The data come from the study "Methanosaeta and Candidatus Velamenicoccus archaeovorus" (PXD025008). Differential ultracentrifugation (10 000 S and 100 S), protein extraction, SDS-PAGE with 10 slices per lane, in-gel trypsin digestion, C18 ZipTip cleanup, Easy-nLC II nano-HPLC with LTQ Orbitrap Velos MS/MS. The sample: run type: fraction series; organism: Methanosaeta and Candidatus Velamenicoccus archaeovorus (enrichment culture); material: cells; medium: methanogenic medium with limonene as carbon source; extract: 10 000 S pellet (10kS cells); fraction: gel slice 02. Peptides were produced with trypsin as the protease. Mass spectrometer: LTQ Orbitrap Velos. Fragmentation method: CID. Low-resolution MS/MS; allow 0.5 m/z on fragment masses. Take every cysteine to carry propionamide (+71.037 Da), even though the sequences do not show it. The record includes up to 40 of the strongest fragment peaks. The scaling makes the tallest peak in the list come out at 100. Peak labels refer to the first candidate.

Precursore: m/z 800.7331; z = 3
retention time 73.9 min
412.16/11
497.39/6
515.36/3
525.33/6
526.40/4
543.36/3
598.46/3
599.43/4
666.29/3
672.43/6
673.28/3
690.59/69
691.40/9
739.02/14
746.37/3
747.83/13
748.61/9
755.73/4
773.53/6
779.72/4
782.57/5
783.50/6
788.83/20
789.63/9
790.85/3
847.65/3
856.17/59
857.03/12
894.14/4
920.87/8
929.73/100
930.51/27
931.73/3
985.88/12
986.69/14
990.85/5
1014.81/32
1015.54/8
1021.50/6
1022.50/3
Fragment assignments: 599.43 y5 | 598.46 y10 2+ | 690.59 y12 2+ | 747.83 y13 2+ | 856.17 y15 2+ | 929.73 y16 2+ | 985.88 y17 2+ | 1014.81 y18 2+ | 543.36 b5 | 1021.50 b9 | 412.16 b4-H2O | 525.33 b5-H2O | 739.02 y19 3+ or y13-H2O 2+ | 1022.50 b9 13C
Best hit: EGWGLFTDDPSPEDRVPTLLR
Confidence: fairly high, 90%
Alternatives: none
Modifications: none; Share of listed intensity explained: 65%; Precursor neutral mass: 2399.177 Da